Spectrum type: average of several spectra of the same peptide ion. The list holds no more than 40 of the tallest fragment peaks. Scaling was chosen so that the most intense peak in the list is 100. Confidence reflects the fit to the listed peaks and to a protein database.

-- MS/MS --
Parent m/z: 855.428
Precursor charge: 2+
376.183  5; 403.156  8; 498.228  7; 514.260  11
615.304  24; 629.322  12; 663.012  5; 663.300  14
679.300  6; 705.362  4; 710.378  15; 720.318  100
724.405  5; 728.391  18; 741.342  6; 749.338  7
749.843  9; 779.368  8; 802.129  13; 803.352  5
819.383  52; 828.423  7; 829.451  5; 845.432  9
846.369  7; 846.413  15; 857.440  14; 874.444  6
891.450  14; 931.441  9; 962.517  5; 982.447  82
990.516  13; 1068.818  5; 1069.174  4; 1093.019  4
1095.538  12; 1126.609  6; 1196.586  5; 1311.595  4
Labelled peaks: y3 at 376.183, y6 at 663.300, y7 at 720.318, y8 at 819.383, y9 at 982.447, y10 at 1095.538, y11 at 1196.586, y12 at 1311.595, y13^2 at 749.338, b4 at 514.260, b5 at 615.304, b6 at 728.391, b7 at 891.450, b8 at 990.516, b6-H2O at 710.378, a8 at 962.517, p-H2O^2 at 846.413, internal WDT at 403.156, y13^2 iso1 at 749.843
Rank 1: VLWDTLYVGDTASNR
P(correct): 0.99
Calculated monoisotopic mass: 1708.8420 Da | Explained intensity: 74% | Order not shown by the fragments: V1-L2, D10-A12, S13-R15

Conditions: The sample under study is from Zea mays. The data were collected using CID fragmentation.